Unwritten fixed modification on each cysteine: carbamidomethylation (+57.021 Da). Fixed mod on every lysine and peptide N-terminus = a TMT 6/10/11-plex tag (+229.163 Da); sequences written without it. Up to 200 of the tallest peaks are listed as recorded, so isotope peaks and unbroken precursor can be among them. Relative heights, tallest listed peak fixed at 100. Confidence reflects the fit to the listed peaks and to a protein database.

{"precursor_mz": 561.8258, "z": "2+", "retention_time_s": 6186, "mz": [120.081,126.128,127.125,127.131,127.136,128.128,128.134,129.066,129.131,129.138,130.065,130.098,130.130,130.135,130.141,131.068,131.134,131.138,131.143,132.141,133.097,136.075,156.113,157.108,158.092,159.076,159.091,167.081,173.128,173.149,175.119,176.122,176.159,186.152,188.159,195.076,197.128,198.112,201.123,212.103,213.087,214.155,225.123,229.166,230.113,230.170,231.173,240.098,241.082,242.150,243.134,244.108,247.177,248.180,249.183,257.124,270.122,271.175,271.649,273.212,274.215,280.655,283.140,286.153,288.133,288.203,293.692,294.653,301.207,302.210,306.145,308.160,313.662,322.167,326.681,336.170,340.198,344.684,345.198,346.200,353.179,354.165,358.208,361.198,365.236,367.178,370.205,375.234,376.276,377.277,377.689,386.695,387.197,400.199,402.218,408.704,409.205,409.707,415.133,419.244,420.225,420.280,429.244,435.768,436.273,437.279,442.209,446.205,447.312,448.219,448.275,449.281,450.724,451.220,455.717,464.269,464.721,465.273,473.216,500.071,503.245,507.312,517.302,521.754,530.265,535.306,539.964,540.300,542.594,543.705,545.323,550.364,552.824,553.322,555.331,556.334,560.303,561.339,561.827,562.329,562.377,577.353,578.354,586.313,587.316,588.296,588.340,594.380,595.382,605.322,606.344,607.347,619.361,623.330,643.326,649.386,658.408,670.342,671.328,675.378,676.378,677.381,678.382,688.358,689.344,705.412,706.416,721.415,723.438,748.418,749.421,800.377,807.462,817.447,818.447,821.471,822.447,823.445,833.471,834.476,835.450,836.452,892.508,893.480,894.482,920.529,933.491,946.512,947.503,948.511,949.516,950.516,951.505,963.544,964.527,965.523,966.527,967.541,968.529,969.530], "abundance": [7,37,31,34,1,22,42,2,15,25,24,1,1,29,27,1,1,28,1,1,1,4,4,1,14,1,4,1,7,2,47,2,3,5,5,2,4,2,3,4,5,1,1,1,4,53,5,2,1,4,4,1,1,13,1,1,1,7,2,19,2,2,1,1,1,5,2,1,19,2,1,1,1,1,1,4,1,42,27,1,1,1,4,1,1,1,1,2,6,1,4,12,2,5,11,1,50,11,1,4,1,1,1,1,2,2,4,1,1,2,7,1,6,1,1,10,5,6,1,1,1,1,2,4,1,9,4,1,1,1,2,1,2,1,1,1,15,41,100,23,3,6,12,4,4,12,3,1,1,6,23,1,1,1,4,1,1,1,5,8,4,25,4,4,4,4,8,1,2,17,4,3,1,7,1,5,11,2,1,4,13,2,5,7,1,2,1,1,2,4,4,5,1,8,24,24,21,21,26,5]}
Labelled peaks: 561.827 -> p++ | 230.170 -> cleaved tag | 175.119 -> y1 | 128.134 -> reporter | 126.128 -> reporter | 127.131 -> reporter | 127.125 -> reporter | 130.135 -> reporter | 131.138 -> reporter | 130.141 -> reporter | 677.381 -> b5 | 129.138 -> reporter | 562.329 -> p++ iso1 | 606.344 -> b4 | 128.128 -> reporter | 273.212 -> a1 | 301.207 -> b1 | 748.418 -> b6 | 129.131 -> reporter | 158.092 -> y1-NH3 | 835.450 -> b7 | 822.447 -> y8 | 535.306 -> b3 | 675.378 -> y7 | 817.447 -> b7-H2O | 120.081 -> F immonium | 271.175 -> y2-NH3 | 448.275 -> b2 | 288.203 -> y2 | 231.173 -> cleaved tag iso1 | 212.103 -> int SAA-H2O | 230.113 -> int SAA | 678.382 -> b5 iso1 | 676.378 -> y7 iso1 | 358.208 -> y3-NH3 | 749.421 -> b6 iso1 | 588.340 -> y6 | 552.824 -> p-H2O++ | 176.122 -> y1 iso1 | 274.215 -> a1 iso1 | 302.210 -> b1 iso1 | 836.452 -> b7 iso1 | 823.445 -> y8 iso1 | 375.234 -> y3 | 553.322 -> p-H2O++ iso1 | 131.134 -> reporter | 420.280 -> a2 | 649.386 -> a5 | 130.130 -> reporter | 429.244 -> y4-NH3 | 131.143 -> reporter | 818.447 -> b7-H2O iso1 | 507.312 -> a3 | 306.145 -> int FSA | 157.108 -> y1-H2O | 607.347 -> b4 iso1 | 132.141 -> reporter iso1 | 288.133 -> int FSA-H2O | 127.136 -> reporter | 449.281 -> b2 iso1
Candidate peptides: {"AFSAAASLR": 0.99}
Elemental formula: C47[13C]4H84N13[15N]O14; Calculated mass: 1121.6396 Da; Precursor mass error: -2.3 ppm; Matched intensity: 52%; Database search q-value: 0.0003; Protein: Adenylyltransferase and sulfurtransferase MOCS3 (MOCS3, O95396); Order not fixed by the main ion series: none

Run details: The sample material stems from Homo sapiens. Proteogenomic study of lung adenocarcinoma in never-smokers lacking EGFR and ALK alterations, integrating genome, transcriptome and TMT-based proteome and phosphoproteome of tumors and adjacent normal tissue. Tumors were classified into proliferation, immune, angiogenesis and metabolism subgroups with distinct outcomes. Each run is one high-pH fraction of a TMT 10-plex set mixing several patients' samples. Recorded for this sample: material: lung tissue; clinical group: never-smoker lung adenocarcinoma without EGFR or ALK alteration; extract: tryptic peptides, high-pH reversed-phase fraction, global proteome; fraction: 12. The sample was digested using trypsin. Acquired on Q Exactive with HCD.